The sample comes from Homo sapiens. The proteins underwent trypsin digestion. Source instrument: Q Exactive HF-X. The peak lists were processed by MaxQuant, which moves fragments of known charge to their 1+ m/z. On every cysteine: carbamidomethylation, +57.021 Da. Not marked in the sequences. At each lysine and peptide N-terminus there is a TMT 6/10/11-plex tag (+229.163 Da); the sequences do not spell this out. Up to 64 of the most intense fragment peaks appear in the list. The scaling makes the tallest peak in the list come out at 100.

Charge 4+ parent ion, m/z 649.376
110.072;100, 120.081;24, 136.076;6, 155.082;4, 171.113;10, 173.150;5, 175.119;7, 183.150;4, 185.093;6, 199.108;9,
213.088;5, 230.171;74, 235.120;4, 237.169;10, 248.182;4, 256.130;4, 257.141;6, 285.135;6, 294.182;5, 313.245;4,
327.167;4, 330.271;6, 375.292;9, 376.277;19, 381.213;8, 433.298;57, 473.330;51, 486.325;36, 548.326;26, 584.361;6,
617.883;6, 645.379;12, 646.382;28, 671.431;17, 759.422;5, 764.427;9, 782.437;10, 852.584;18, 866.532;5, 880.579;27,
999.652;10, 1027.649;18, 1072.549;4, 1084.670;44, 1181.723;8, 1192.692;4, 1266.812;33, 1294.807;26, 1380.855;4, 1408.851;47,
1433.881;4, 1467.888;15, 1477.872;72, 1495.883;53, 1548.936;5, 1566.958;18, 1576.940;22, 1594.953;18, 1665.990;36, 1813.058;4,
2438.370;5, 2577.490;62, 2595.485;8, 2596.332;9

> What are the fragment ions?
376.277,y1
433.298,y2
548.326,y3
645.379,y4
782.437,y5
880.579,b4
1027.649,b5
1084.670,b6
1181.723,b7
1294.807,b8
1408.851,b9
1495.883,b10
1594.953,b11
1665.990,b12
1813.058,b13
764.427,y5-H2O
1477.872,b10-H2O
1576.940,b11-H2O
852.584,a4
999.652,a5
1266.812,a8
1380.855,a9
1467.888,a10
1566.958,a11
155.082,int GP
171.113,int VA
185.093,int PD-CO
213.088,int PD
235.120,int HP
257.141,int HF-CO
285.135,int HF
110.072,imm(H)
120.081,imm(F)
230.171,whole tag

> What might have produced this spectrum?
VKGHFGPINSVAFHPDGK
Estimated confidence: confident

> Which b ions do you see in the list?
b4, b5, b6, b7, b8, b9, b10, b11, b12 and b13.

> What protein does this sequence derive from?
Eukaryotic translation initiation factor 3 subunit I (EIF3I, Q13347), residues 281 to 298.

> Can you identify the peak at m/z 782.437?
The ion y5 gives the peak at m/z 782.437; it corresponds to the last 5 residues (HPDGK), charge 1+.